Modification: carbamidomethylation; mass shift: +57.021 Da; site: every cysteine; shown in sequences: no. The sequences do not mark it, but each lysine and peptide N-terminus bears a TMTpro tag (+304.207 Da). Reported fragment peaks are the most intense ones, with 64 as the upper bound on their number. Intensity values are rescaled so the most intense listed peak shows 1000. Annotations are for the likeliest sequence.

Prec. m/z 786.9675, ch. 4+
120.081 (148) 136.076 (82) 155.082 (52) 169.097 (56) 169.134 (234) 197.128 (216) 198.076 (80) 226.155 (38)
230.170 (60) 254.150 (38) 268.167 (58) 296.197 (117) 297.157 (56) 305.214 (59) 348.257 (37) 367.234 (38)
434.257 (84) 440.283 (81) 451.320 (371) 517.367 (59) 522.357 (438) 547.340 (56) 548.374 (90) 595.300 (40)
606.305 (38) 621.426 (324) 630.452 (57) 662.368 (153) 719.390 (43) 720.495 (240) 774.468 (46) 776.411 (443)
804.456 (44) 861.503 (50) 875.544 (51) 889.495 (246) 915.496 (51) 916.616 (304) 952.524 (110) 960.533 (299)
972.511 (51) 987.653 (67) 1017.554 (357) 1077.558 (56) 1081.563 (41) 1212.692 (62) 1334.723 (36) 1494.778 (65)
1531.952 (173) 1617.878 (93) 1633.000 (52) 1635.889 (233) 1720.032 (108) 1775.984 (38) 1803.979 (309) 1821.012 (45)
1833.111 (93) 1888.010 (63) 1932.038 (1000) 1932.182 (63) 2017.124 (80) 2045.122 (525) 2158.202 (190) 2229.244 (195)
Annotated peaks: no ion series assigned
Match: no peptide assigned
Measured neutral mass: 3143.841 Da

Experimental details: This one is from Rattus norvegicus. Sample conditions: material: hippocampus; time: young adult (8 weeks old at start); tmt mix: ethanol gavage and water gavage rats; fraction: 13. Peptides were produced with trypsin as the protease. The instrument in this experiment was Q Exactive HF.